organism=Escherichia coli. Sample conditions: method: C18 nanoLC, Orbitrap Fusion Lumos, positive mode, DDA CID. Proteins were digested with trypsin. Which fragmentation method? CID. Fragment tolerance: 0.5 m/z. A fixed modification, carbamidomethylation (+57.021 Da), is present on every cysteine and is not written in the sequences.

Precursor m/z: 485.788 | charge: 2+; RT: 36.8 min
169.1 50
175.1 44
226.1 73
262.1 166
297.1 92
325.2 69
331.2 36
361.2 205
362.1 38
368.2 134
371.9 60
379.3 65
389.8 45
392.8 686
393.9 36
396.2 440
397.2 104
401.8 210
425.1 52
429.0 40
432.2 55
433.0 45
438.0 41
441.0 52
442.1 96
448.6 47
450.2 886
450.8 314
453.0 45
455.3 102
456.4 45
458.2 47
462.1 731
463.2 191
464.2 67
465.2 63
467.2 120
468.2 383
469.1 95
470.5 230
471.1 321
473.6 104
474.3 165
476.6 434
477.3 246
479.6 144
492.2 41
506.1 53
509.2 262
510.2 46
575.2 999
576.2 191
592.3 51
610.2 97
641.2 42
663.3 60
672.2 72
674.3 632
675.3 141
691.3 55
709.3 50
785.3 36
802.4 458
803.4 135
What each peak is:
y1 +R 175.1
y2 +S 262.1
y3 +V 361.2
y4 +T 462.1
y5 +I 575.2
y6 +V 674.3
y7 +Q 802.4
y7 2+ 401.8
y8 2+ +P 450.2
b2 +AP 169.1
b3 +Q 297.1
b4 +V 396.2
b5 +I 509.2
b6 +T 610.2
b7 +V 709.3
y7-NH3 785.3
b5-NH3 492.2
b6-H2O 592.3
b7-H2O 691.3
a4 368.2
prec-H2O 2+ 476.6
y3 13C 362.1
b4 13C 397.2
y4 13C 463.2
b5 13C 510.2
y5 13C 576.2
y6 13C 675.3
y7 13C 803.4
Potential peptides:
1. APQVITVSR - confident
Mods: none | Elemental formula: C42H75N13O13 | Monoisotopic mass: 969.5607 Da | Species: Escherichia coli | Neutral mass: 969.561 Da